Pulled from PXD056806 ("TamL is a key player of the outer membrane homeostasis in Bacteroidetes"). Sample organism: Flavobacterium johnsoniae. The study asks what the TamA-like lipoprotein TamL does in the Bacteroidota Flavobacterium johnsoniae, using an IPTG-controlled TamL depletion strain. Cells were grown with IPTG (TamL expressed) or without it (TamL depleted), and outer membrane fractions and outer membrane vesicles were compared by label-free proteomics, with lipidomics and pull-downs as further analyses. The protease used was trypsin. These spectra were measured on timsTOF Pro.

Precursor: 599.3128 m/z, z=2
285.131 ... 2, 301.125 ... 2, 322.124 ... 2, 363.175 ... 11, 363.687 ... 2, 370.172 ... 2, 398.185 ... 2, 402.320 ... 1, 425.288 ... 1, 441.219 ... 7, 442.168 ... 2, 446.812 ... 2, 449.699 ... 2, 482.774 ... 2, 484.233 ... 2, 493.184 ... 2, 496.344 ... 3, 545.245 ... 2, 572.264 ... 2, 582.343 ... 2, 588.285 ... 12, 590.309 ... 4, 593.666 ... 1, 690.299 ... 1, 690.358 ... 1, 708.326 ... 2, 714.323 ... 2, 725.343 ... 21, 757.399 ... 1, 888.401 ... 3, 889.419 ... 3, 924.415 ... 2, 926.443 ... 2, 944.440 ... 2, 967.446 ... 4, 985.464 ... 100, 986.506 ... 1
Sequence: LVPYHFHER [high]
Precursor mass error: +1.6 ppm | Matched intensity: 78% | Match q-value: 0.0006 | Observed mass: 1196.611 Da | Peptide ends: one end was not made by the enzyme | Order taken from the database: L1-V2, H7-R9
Peak annotations:
- internal HF, 285.13
- internal YH, 301.13
- y5^2, 363.18
- y3, 441.22
- internal PYHF, 545.25
- y4, 588.29
- precursor-H2O^2, 590.31
- y5, 725.34
- b6, 757.40
- y6, 888.40
- y7-H2O, 967.45
- y7, 985.46